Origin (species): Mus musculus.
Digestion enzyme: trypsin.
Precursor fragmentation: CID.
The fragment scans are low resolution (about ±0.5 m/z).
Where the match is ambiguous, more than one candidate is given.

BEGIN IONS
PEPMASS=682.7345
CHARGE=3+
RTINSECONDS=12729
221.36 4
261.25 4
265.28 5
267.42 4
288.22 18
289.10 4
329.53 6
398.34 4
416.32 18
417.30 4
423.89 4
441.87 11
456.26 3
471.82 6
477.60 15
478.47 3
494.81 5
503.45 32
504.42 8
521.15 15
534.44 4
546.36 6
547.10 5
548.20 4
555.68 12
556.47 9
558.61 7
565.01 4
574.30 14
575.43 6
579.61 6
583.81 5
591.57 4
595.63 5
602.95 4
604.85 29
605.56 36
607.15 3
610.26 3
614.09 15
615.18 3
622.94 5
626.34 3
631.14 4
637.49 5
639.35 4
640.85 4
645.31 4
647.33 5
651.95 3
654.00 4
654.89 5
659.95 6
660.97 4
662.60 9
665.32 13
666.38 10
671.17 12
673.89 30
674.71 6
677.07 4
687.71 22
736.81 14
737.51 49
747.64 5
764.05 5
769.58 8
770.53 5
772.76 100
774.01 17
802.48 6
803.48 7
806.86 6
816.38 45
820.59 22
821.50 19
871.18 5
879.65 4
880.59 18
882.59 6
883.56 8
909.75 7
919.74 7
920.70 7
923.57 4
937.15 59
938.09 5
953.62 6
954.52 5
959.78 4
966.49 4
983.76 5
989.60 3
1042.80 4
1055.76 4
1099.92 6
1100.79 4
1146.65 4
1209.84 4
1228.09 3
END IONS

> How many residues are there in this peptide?
The peptide has 17 residues.

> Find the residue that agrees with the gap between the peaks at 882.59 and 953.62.
The match is alanine (A): gap 71.03, residue mass 71.04.

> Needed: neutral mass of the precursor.
2045.182 Da, which is the difference m/z − 1.00728 multiplied by 3.

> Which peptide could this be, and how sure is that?
#1 [+229.1629]-NQLLAIASSVFVASQLR (prob. 0.99)

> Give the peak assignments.
* 288.22 = y2
* 416.32 = y3
* 503.45 = y4
* 574.30 = y5
* 820.59 = y7
* 919.74 = y8
* 769.58 = b5
* 882.59 = b6
* 441.87 = b6++
* 953.62 = b7
* 477.60 = b7++
* 521.15 = b8++
* 614.09 = b10++
* 687.71 = b11++
* 772.76 = b13++
* 816.38 = b14++
* 555.68 = b9-H2O++
* 604.85 = b10-H2O++
* 417.30 = y3 isotope
* 504.42 = y4 isotope
* 575.43 = y5 isotope
* 770.53 = b5 isotope
* 954.52 = b7 isotope

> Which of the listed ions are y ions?
y2, y3, y4, y5, y7 and y8.